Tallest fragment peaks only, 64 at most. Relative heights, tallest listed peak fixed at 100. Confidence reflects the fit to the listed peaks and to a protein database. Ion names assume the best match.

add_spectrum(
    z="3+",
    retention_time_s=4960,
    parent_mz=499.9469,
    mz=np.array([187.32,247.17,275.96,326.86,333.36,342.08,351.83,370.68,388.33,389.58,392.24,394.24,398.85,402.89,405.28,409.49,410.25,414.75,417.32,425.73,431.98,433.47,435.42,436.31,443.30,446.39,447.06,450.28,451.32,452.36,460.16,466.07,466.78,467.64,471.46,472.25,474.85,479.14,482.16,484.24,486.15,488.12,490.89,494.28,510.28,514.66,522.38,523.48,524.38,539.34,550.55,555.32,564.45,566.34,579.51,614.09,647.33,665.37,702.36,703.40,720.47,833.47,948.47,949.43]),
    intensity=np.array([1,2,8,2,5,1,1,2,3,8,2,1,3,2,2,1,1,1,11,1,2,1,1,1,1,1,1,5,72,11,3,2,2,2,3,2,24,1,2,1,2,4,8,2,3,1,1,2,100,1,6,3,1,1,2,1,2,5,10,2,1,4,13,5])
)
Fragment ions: 333.36 y3 2+; 392.24 b1; 398.85 y4 2+; 417.32 b4 2+; 451.32 y1; 452.36 y1 isotope; 474.85 b5 2+; 524.38 b6 2+; 555.32 b2; 665.37 y3; 702.36 b3; 703.40 b3 isotope; 833.47 b4; 948.47 b5; 949.43 b5 isotope
Rank 1: [+304.2071]-SYFMDVK[+304.2071]
Estimated confidence: 0.99
Runners-up: none close
Mods: a TMTpro tag on the N-terminus and a TMTpro tag on K7
Theoretical neutral mass: 1496.8194 Da
Precursor error: -0.4 ppm
Matched intensity: 71%
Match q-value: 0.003
Termini: one end was not made by the enzyme
Residues whose order the peaks leave open: none

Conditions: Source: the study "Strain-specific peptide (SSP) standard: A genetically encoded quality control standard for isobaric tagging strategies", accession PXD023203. Material from Mus musculus was analysed. Recorded for this sample: material: liver; mixed channels: liver from 8 mouse strains (129S1/SvImJ, A/J, C57BL/6J, CAST/EiJ, NOD/ShiLtJ, NZO/HlLtJ, PWK/PhJ, WSB/EiJ). Digestion was done with trypsin. Fragmentation: CID; instrument: Orbitrap Eclipse. The fragment scans are low resolution (about ±0.5 m/z).